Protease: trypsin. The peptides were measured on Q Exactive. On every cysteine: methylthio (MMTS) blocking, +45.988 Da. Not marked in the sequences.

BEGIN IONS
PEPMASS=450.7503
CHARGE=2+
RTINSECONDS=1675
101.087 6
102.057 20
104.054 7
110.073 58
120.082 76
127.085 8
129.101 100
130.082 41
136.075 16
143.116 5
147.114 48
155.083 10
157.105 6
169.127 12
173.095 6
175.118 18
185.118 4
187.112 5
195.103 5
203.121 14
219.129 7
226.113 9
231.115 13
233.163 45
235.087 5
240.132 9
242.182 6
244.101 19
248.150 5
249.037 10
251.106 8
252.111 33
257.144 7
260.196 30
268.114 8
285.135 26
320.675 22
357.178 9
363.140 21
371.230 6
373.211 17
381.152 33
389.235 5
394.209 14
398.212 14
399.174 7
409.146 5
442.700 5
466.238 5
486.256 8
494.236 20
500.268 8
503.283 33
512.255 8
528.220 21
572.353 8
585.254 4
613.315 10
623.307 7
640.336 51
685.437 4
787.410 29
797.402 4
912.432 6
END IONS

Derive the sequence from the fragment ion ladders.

The precursor is at m/z 450.7503, its charge is 2+, and its neutral mass is 899.486 Da.

y ladder, read from the C-terminal end, beginning with water plus a proton (19.018):
y1 147.114: +128.096 = K
y2 260.196: +113.082 = L/I
y3 389.235: +129.039 = E
y4 503.283: +114.048 = N
y5 640.336: +137.053 = H
y6 787.410: +147.074 = F
Interval from the last y ion to the full peptide (MH+): 113.08 = L/I

Take a proton (1.007) as the start and read the b series from the N-terminus:
b 398.212: +397.205 = residues left unassigned
b 512.255: +114.043 = N
From the last b ion up to MH+ less water: 370.23 = residues left unassigned

Matched peptide: IFHNELK. Calculated mass: 899.487 Da. The mass differences alone cannot distinguish L from I.

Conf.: confident
Matched peaks: {"147.114": "y1", "260.196": "y2", "389.235": "y3", "503.283": "y4", "640.336": "y5", "320.675": "y5(2+)", "787.410": "y6", "394.209": "y6(2+)", "398.212": "b3", "512.255": "b4", "129.101": "y1-H2O", "371.230": "y3-H2O", "486.256": "y4-NH3", "623.307": "y5-NH3", "233.163": "a2", "252.111": "int HN", "285.135": "int FH", "357.178": "int NEL", "363.140": "int HNE-H2O", "381.152": "int HNE", "399.174": "int FHN", "494.236": "int HNEL", "528.220": "int FHNE", "110.073": "immonium H", "120.082": "immonium F"}